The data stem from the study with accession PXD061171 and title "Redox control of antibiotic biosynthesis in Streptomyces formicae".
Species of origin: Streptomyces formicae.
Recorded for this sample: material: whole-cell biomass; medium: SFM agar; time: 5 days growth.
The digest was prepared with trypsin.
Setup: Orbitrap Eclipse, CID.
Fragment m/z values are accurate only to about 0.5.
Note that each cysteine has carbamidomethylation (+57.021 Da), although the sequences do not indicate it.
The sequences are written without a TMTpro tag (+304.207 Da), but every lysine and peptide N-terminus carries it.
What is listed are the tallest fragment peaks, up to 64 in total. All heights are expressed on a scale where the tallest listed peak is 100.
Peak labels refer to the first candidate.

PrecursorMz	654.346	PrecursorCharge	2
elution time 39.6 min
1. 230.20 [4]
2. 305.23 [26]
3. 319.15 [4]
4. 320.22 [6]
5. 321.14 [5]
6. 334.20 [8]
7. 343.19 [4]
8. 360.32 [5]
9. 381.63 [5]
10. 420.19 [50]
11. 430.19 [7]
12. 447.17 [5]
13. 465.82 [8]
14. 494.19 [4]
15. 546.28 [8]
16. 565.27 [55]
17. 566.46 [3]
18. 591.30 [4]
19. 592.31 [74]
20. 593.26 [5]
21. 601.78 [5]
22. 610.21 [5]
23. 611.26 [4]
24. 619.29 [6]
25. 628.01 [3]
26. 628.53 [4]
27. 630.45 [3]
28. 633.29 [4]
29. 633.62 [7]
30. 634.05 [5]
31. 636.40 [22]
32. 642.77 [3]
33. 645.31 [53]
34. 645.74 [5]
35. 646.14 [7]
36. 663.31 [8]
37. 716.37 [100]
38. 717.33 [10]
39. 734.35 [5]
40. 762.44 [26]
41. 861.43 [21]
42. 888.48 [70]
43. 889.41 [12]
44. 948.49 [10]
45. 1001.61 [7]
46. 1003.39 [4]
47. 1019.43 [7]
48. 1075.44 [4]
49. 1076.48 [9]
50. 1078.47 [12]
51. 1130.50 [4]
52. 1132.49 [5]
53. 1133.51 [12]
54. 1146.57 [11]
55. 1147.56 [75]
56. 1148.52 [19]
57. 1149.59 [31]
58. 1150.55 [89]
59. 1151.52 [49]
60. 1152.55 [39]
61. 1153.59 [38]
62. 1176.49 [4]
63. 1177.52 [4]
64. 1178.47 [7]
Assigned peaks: 716.37 [y(8)], 592.31 [b(3)], 888.48 [y(10)], 420.19 [b(1)], 762.44 [b(5)], 861.43 [b(6)], 889.41 [y(10) 13C], 1133.51 [b(10)], 717.33 [y(8) 13C], 948.49 [b(7)], 1076.48 [b(9)], 546.28 [y(6)], 663.31 [b(4)], 1001.61 [b(8)-H2O], 1019.43 [b(8)], 430.19 [y(5)-NH3], 734.35 [a(5)], 447.17 [y(5)], 360.32 [y(4)], 593.26 [b(3) 13C], 343.19 [y(4)-NH3]
Candidates:
#1 DGDAVVSAGGR, probability 0.99
Modified residues: only the fixed ones
Share of listed intensity explained: 41%
Backbone bonds with an ion: 9 of 10
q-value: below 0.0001
Protein: Phosphoribosylamine--glycine ligase (purD, A0A291QBS9)
Residues: 412-422
Residues the ladder does not order: G2-D3